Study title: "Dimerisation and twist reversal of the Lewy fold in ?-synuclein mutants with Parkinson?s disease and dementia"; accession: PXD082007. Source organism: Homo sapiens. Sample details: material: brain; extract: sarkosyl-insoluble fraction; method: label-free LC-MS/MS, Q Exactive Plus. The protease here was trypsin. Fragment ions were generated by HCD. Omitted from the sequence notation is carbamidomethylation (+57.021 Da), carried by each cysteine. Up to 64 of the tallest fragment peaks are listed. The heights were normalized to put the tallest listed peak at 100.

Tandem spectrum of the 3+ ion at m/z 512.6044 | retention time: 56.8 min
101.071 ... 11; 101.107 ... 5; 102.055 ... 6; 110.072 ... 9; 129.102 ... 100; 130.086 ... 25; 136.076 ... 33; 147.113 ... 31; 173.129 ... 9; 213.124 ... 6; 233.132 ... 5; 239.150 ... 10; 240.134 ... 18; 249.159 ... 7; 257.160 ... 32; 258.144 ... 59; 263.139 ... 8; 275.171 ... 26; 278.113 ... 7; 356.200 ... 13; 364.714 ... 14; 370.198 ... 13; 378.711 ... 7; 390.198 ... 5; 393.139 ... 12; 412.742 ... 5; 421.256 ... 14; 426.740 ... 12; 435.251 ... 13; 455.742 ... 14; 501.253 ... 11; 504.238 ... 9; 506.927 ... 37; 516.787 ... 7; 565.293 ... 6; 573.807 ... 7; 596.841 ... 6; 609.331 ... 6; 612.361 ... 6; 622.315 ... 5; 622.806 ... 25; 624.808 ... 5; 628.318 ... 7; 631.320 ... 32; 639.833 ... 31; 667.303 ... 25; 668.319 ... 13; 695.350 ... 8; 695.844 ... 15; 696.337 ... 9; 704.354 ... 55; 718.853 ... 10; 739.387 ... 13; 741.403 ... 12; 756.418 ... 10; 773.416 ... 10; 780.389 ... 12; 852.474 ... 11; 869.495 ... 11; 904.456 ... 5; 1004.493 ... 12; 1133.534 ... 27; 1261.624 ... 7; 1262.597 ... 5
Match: KEGRWVIYNDQK
ID confidence: confident, 99%
Modifications: none | Precursor error: +1.4 ppm | Share of listed intensity explained: 74% | From protein: Ubiquitin carboxyl-terminal hydrolase 5 (USP5, P45974) | Organism: Homo sapiens | Order taken from the database: G3-V6
Fragment matches:
101.071 imm Q
101.107 a1
102.055 imm E
129.102 y1-H2O
130.086 y1-NH3
136.076 imm Y
147.113 y1
240.134 b2-H2O
257.160 y2-H2O
258.144 b2
275.171 y2
278.113 int(YN)
370.198 b6-NH3++
378.711 b6++
390.198 y3
393.139 int(YND)
426.740 b7-NH3++
435.251 b7++
504.238 y4
506.927 precursor-NH3+++
516.787 b8++
565.293 b9-NH3++
573.807 b9++
622.315 b10-H2O++
622.806 b10-NH3++
631.320 b10++
639.833 y10++
667.303 y5
695.350 b11++
695.844 y11-NH3++
704.354 y11++
739.387 b6-NH3
756.418 b6
780.389 y6
852.474 b7-NH3
869.495 b7
1261.624 b10